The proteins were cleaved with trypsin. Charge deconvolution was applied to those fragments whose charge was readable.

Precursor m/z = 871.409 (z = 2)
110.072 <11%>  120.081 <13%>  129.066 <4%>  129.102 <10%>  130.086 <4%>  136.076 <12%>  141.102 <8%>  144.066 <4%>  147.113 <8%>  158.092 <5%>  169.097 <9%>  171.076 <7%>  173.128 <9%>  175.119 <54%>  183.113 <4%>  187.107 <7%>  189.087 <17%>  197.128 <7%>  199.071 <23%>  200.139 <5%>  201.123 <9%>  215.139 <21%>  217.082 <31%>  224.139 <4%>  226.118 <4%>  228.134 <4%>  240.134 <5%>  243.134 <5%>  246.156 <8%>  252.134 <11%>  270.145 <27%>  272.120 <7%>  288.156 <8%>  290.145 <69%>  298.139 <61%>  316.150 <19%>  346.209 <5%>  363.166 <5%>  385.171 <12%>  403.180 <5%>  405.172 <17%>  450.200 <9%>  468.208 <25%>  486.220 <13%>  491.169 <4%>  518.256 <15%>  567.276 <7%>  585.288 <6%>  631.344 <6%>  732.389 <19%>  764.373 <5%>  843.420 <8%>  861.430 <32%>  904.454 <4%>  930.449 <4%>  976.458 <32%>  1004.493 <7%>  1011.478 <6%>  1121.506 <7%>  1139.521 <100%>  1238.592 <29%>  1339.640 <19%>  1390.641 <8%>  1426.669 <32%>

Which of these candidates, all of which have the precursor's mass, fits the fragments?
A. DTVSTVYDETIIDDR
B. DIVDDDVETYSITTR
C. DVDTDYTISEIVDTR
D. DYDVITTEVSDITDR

Candidate A, DTVSTVYDETIIDDR.

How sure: 99%
Assignments:
136.076 → imm Y
158.092 → y1-NH3
169.097 → int. VS-H2O
173.128 → int. TV-CO
175.119 → y1
183.113 → int. TV-H2O
187.107 → int. VS
189.087 → a2
197.128 → int. TI-H2O
199.071 → b2-H2O
201.123 → int. TV
215.139 → int. TI
217.082 → b2
288.156 → a3
290.145 → y2
298.139 → b3-H2O
316.150 → b3
385.171 → b4-H2O
403.180 → b4
405.172 → y3
486.220 → b5-H2O
518.256 → y4
585.288 → b6-H2O
631.344 → y5
732.389 → y6
843.420 → y7-H2O
861.430 → y7
976.458 → y8
1121.506 → y9-H2O
1139.521 → y9
1238.592 → y10
1339.640 → y11
1426.669 → y12